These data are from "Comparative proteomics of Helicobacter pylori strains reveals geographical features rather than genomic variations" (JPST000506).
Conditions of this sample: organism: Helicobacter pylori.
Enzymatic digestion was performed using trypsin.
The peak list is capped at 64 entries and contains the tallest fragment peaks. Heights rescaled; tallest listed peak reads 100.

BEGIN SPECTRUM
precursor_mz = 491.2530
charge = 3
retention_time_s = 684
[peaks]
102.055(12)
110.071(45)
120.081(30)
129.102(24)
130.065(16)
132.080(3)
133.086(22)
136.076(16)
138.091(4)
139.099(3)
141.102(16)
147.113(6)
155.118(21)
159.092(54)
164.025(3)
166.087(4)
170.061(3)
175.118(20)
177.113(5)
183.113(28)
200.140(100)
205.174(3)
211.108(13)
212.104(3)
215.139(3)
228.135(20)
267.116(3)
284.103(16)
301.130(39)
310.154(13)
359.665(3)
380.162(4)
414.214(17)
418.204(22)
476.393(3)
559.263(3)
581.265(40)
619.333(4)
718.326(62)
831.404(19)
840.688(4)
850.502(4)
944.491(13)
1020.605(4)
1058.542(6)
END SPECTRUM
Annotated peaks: 175.118 -> y1; 418.204 -> y4; 581.265 -> y5; 718.326 -> y6; 359.665 -> y6^2; 831.404 -> y7; 944.491 -> y8; 1058.542 -> y9; 228.135 -> b2; 414.214 -> b3; 211.108 -> b2-17; 200.140 -> a2; 301.130 -> int WN; 102.055 -> Imm-E; 110.071 -> Imm-H; 136.076 -> Imm-Y; 159.092 -> Imm-W
Best match: NLWNLIHYGGER 0.99
Mass error: +0.3 ppm
Share of listed intensity explained: 66%
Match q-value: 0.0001
Observed mass: 1470.737 Da
Order not shown by the fragments: N1-L2, G9-E11